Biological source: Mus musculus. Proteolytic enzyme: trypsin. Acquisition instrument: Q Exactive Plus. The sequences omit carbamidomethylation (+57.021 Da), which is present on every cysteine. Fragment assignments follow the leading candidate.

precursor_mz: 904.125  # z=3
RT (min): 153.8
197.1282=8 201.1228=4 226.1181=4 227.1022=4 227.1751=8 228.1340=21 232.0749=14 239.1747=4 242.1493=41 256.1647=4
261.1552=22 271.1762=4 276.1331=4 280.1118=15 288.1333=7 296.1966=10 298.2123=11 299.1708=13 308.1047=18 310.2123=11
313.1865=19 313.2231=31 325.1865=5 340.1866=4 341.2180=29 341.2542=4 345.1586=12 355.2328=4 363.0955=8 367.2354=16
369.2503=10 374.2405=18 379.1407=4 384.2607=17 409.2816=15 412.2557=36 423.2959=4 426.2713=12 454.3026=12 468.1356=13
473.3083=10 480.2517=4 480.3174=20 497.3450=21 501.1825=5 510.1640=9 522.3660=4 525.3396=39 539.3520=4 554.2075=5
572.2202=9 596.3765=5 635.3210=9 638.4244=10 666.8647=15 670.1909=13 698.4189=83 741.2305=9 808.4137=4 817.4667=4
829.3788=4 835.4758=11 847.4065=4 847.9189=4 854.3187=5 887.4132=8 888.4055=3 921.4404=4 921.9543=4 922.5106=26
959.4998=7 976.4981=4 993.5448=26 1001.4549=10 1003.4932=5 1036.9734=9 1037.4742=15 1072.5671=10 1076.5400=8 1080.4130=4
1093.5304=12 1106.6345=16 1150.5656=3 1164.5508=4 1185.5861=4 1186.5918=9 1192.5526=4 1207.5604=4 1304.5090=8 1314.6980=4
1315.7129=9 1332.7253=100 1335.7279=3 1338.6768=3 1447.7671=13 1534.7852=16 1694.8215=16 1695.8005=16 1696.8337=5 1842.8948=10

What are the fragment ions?
PQ internal 226.12; PE internal 227.10; LL internal 227.18; QV internal 228.13; AC internal 232.07; b3 242.15; y2 261.16; CF-CO internal 280.11; ALL internal 298.21; CF internal 308.10; a4 313.22; PQV internal 325.19; PEL internal 340.19; b4 341.22; LAC internal 345.16; CSD internal 363.10; ALLA internal 369.25; y3 374.24; ACF internal 379.14; a5 384.26; b5 412.26; CFC internal 468.14; y4 473.31; a6 497.35; FCSD internal 510.16; b6 525.34; b7 638.42; y12^2 666.86; y6 698.42; y7 835.48; y15^2 847.92; y16^2 921.44; y8 922.51; y9 993.54; y17^2 1001.45; y18^2 1036.97; y18^2 iso1 1037.47; y19^2 1093.53; y10 1106.63; y21^2 1185.59; y12-H2O 1314.70; y12-NH3 1315.71; y12 1332.73; y13 1447.77; y14 1534.79; y15 1694.82

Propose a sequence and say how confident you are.
ALGVALLACFCSDPELASHPQVLNK - 99%

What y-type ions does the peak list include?
y2, y3, y4, y6, y7, y8, y9, y10, y12, y13, y14, y15, y16, y17, y18, y19 and y21.